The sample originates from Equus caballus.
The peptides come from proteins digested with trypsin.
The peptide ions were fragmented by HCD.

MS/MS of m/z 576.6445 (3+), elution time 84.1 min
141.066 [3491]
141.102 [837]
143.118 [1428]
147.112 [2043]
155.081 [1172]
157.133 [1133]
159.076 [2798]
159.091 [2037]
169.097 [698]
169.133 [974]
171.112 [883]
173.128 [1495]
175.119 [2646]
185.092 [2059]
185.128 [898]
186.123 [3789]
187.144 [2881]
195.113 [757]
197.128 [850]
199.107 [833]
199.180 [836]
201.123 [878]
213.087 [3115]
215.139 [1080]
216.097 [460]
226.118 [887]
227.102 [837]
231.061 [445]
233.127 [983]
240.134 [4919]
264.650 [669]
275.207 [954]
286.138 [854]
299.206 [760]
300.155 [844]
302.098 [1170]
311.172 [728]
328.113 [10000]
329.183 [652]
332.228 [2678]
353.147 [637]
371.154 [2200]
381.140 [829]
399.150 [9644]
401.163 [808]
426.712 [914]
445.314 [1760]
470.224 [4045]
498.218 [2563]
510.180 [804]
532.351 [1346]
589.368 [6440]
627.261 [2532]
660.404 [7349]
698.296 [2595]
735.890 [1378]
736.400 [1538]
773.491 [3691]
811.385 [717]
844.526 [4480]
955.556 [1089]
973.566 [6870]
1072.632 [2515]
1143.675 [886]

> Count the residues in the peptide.
18 amino acid residues.

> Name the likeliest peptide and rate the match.
GTVPDDAVEALAGSLGKK - 0.99

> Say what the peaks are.
141.066 (b2-H2O+), 143.118 (internal-AV-CO), 147.112 (y1+), 157.133 (internal-AL-CO), 159.076 (b2+), 169.133 (internal-VP-CO), 171.112 (internal-AV), 173.128 (internal-TV-CO), 185.092 (internal-PD-CO), 185.128 (internal-AL), 186.123 (internal-GK), 197.128 (internal-VP), 201.123 (internal-TV), 213.087 (internal-PD), 216.097 (internal-AGS), 231.061 (internal-DD), 240.134 (b3-H2O+), 275.207 (y2+), 286.138 (internal-DAV), 299.206 (internal-LGK), 300.155 (internal-AVE), 302.098 (internal-DDA), 328.113 (internal-PDD), 329.183 (internal-LAGS), 332.228 (y3+), 399.150 (internal-PDDA), 401.163 (internal-DDAV), 445.314 (y4+), 470.224 (b5+), 498.218 (internal-PDDAV), 532.351 (y5+), 589.368 (y6+), 627.261 (internal-PDDAVE), 660.404 (y7+), 735.890 (y15++), 773.491 (y8+), 844.526 (y9+), 955.556 (y10-H2O+), 973.566 (y10+), 1072.632 (y11+), 1143.675 (y12+)

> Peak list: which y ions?
y1, y2, y3, y4, y5, y6, y7, y8, y9, y10, y11, y12 and y15.

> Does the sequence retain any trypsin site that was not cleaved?
1 missed, following K17.